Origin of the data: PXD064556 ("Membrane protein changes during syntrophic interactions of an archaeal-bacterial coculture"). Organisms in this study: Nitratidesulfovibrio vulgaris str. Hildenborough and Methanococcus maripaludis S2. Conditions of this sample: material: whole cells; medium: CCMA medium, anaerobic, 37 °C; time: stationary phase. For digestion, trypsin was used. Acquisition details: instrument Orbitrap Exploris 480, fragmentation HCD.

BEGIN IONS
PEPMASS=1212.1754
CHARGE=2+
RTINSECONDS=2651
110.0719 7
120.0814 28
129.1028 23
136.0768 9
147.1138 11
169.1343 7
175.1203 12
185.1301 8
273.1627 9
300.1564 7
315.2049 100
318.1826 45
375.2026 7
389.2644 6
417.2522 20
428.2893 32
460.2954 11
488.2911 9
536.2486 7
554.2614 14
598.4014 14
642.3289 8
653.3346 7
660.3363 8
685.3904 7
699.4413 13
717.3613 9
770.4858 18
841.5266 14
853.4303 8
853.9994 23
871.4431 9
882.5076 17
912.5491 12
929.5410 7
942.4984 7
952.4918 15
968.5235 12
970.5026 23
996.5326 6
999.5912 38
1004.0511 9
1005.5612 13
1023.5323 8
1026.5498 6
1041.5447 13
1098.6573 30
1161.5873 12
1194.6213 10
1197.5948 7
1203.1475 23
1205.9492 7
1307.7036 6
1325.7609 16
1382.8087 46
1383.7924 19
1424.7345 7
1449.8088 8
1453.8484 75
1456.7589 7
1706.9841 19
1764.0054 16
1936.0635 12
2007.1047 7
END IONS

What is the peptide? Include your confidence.
GLFVAGDGPGVAGNIVSAAATGIIPAK, secure, 99%

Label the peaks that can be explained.
| m/z | ion |
|---|---|
| 315.20 | y3 |
| 1453.85 | y16 |
| 1382.81 | y15 |
| 318.18 | b3 |
| 999.59 | y11 |
| 428.29 | y4 |
| 1098.66 | y12 |
| 120.08 | imm. F |
| 129.10 | y1-H2O |
| 970.50 | b11 |
| 854.00 | y19++ |
| 417.25 | b4 |
| 1706.98 | y19 |
| 770.49 | y8 |
| 882.51 | y20++ |
| 1764.01 | y20 |
| 952.49 | b11-H2O |
| 598.40 | y6 |
| 841.53 | y9 |
| 1041.54 | b12 |
| 699.44 | y7 |
| 912.55 | y10 |
| 968.52 | y22++ |
| 1936.06 | y22 |
| 147.11 | y1 |
| 460.30 | a5 |
| 717.36 | b8 |
| 871.44 | b10 |
| 488.29 | b5 |
| 1004.05 | y23++ |
| 853.43 | b10-H2O |
| 642.33 | b7-H2O |
| 1023.53 | b12-H2O |
| 660.34 | b7 |
| 375.20 | int. FVAG |
| 2007.10 | y23 |
| 1307.70 | b15-H2O |

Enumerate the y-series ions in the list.
y1, y3, y4, y6, y7, y8, y9, y10, y11, y12, y15, y16, y19, y20, y22 and y23.